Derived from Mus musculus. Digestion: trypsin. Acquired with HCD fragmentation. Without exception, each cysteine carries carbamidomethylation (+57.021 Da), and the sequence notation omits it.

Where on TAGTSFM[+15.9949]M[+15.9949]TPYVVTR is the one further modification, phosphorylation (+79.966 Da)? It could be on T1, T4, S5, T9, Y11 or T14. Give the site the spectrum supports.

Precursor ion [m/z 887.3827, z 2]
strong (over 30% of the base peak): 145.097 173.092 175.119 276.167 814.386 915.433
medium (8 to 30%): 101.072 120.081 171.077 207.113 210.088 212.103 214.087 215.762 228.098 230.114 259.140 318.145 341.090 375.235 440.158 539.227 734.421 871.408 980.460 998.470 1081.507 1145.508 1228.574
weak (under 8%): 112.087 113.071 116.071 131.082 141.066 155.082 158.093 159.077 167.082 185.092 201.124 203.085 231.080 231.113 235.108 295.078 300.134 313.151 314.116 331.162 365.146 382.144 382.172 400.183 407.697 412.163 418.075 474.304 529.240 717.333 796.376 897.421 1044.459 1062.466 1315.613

Checked against y(5) at 717.333 and y(6) at 814.386: Y11 fits, no fit for T9. Fits Y11, not T14: y(2) at 276.167, y(3) at 375.235 and y(4) at 474.304. Putting the modification on Y11 matches y(5) at 717.333, y(6) at 814.386 and y(7) at 915.433; putting it on S5 does not. The modification is located at Y11, i.e. TAGTSFM[+15.9949]M[+15.9949]TPY[+79.9663]VVTR.

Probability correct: 99%
Peak annotations: 175.119 [y(1) +R]; 276.167 [y(2) +T]; 375.235 [y(3) +V]; 474.304 [y(4) +V]; 717.333 [y(5) +Y[+79.9663]]; 814.386 [y(6) +P]; 915.433 [y(7) +T]; 1062.466 [y(8) +M[+15.9949]]; 173.092 [b(2) +TA]; 230.114 [b(3) +G]; 331.162 [b(4) +T]; 158.093 [y(1)-NH3]; 259.140 [y(2)-NH3]; 796.376 [y(6)-H2O]; 897.421 [y(7)-H2O]; 998.470 [y(8)-CH4SO]; 1044.459 [y(8)-H2O]; 1145.508 [y(9)-CH4SO]; 155.082 [b(2)-H2O]; 212.103 [b(3)-H2O]; 313.151 [b(4)-H2O]; 400.183 [b(5)-H2O]; 145.097 [a(2)]; 131.082 [internal GT-CO]; 141.066 [internal GT-H2O]; 159.077 [internal GT]; 201.124 [internal VT]; 207.113 [internal SF-CO]; 235.108 [internal SF]; 295.078 [internal M[+15.9949]M[+15.9949]]; 341.090 [internal PY[+79.9663]]; 382.144 [internal SFM[+15.9949]]; 440.158 [internal PY[+79.9663]V]; 539.227 [internal PY[+79.9663]VV]; 112.087 [Imm-R-NH3]; 120.081 [Imm-F]